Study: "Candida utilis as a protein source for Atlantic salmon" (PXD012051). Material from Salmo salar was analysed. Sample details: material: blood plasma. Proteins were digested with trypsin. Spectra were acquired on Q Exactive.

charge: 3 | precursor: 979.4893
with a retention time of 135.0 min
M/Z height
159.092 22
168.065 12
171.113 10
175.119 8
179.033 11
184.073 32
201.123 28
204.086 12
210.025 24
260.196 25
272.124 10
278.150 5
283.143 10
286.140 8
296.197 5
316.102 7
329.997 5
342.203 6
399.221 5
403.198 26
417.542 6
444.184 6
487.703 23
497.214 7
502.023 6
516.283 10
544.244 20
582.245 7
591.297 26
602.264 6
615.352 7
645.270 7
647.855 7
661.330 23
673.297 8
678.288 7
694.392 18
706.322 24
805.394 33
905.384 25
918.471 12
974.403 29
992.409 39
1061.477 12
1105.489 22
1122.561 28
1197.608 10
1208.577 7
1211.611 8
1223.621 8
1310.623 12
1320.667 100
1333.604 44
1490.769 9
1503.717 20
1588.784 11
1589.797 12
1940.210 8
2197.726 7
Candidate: NSERDATMSILDIGLPTGFIVDTDDLK
Confidence: high, 99%
Mods: none
Calculated mass: 2935.4485 Da
Precursor mass error: -0.8 ppm
Backbone bonds with an ion: 16 of 26
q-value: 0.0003
From protein: Complement C3 (LOC106605128, A0ABM3ETF7)
Protein positions: 1393-1419
Organism: Salmo salar
Neutral mass: 2935.446 Da
Residues whose order the peaks leave open: N1-D5, T7-M8, L11-D12, G18-F19, T23-D25, L26-K27
Peak identities:
m/z 171.11: internal IG
m/z 184.07: b2-H2O
m/z 201.12: internal SI
m/z 260.20: y2
m/z 286.14: internal DIG
m/z 342.20: internal ILD
m/z 399.22: internal LDIG
m/z 403.20: y7++
m/z 444.18: b8-H2O++
m/z 487.70: b9-H2O++
m/z 516.28: internal PTGFI
m/z 544.24: b10-H2O++
m/z 591.30: y5
m/z 602.26: b5
m/z 615.35: internal PTGFIV
m/z 673.30: b6
m/z 706.32: y6
m/z 805.39: y7
m/z 905.38: b8
m/z 918.47: y8
m/z 974.40: b9-H2O
m/z 992.41: b9
m/z 1105.49: b10
m/z 1122.56: y10
m/z 1223.62: y11
m/z 1320.67: y12
m/z 1333.60: b12
m/z 1490.77: y14
m/z 1503.72: b14